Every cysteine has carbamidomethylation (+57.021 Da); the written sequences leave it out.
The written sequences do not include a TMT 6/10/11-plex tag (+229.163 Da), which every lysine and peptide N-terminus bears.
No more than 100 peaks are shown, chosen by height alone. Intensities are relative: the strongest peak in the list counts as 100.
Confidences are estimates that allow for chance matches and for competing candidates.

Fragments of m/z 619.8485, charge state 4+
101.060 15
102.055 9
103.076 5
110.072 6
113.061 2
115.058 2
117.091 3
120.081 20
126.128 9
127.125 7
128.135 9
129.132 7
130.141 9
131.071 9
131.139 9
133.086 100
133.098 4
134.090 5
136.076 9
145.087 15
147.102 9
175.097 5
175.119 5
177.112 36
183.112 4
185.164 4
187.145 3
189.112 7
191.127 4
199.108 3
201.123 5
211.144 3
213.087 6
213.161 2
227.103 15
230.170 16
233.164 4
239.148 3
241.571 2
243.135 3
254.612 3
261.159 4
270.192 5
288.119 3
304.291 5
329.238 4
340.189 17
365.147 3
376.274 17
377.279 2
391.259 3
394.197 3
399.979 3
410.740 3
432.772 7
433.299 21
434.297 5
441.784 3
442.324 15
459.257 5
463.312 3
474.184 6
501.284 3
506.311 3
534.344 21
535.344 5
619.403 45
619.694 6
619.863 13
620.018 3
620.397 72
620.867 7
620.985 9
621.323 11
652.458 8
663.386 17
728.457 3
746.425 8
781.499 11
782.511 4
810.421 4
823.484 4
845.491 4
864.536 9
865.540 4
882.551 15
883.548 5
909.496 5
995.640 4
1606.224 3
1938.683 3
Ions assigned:
376.274 → y1 +K
433.299 → y2 +G
534.344 → y3 +T
663.386 → y4 +E
810.421 → y5 +M[+15.9949]
909.496 → y6 +V
329.238 → b1 +V
442.324 → b2 +L
652.458 → b4 +PL
781.499 → b5 +E
882.551 → b6 +T
995.640 → b7 +L
746.425 → y5-64
845.491 → y6-64
864.536 → b6-18
288.119 → int TDA
340.189 → int PLE
102.055 → imm(E)
230.170 → intact tag
126.128 → reporter ion
127.125 → reporter ion
128.135 → reporter ion
129.132 → reporter ion
130.141 → reporter ion
131.139 → reporter ion
377.279 → y1 iso1
535.344 → y3 iso1
865.540 → b6-18 iso1
883.548 → b6 iso1
Call: VLPLETLVTDAGEVM[+15.9949]ETGK
Match confidence: 99%
Mods: oxidation on M15
Precursor mass error: +4.1 ppm
Share of listed intensity explained: 33%
Bonds covered: 12 of 18
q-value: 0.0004
Protein match: Stalled ribosome sensor GCN1 (Gcn1, F1LRI5)
Residues: 617-635
Taxon: Rattus norvegicus
Neutral mass: 2475.365 Da
Residues whose order the peaks leave open: P3-L4, V8-E13

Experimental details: Origin (species): Rattus norvegicus. Sample conditions: material: adenohypophysis; multiplexed conditions: negative control and GnRH (gonadorelin) treated. Peptides were produced with trypsin as the protease. Mass spectrometer: Q Exactive HF. Fragmentation method: HCD.